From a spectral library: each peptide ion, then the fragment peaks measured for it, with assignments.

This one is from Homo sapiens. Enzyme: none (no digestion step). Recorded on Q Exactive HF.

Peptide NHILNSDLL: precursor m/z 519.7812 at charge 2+
[
72.082	12.5;
74.097	4.3;
83.709	3.7;
83.715	5.5;
83.722	6.8;
84.045	5.3;
84.082	10.9;
86.097	100.0 <Imm-L/I>;
88.040	3.5 <Imm-D>;
88.076	3.3;
91.058	3.1;
100.113	4.3;
101.071	5.3;
120.081	8.4;
129.103	12.0;
130.794	4.2;
130.805	8.7;
130.818	5.9;
132.102	17.9 <y(1)>;
133.087	3.3;
136.076	5.6;
167.056	6.8;
173.129	3.2;
208.948	5.5;
219.135	9.8;
252.110	14.3 <b(2)>;
281.052	4.5;
297.083	4.6;
299.063	14.9;
331.164	3.6;
365.193	15.8 <b(3)>;
400.201	5.0;
416.038	7.4;
478.278	8.1 <b(4)>;
502.178	3.2;
523.238	3.8;
592.322	3.7 <b(5)>;
599.118	20.8;
690.948	3.6;
794.383	15.7 <b(7)>
]
Probability: 0.98